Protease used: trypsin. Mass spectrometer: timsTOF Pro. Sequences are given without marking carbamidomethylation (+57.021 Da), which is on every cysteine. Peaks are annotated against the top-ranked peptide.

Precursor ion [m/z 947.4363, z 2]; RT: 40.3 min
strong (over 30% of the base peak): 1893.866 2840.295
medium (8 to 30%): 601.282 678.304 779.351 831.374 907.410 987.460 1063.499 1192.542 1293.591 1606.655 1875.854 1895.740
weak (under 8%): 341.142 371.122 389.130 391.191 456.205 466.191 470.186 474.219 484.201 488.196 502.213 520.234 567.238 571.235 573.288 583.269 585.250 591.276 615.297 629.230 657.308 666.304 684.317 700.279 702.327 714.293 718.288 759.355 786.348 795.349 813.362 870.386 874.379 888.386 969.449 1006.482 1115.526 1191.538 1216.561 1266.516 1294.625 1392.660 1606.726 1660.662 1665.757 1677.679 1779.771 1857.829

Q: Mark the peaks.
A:
mz,ion
391.19,y3 +SER
520.23,y4 +E
591.28,y5 +A
678.30,y6 +S
779.35,y7 +T
907.41,y8 +Q
1006.48,y9 +V
1063.50,y10 +G
1192.54,y11 +E
1293.59,y12 +T
1392.66,y13 +V
1665.76,y16 +GSE
502.21,b5
601.28,b6 +V
702.33,b7 +T
831.37,b8 +E
888.39,b9 +G
987.46,b10 +V
1115.53,b11 +Q
1216.56,b12 +T
484.20,b5-H2O
583.27,b6-H2O
684.32,b7-H2O
813.36,b8-H2O
870.39,b9-H2O
969.45,b10-H2O
474.22,a5
573.29,a6
1893.87,p
389.13,DGSE internal

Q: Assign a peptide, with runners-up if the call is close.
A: LDGSEVTEGVQTSAESER
Confidence: 99%

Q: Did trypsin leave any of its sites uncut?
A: None present.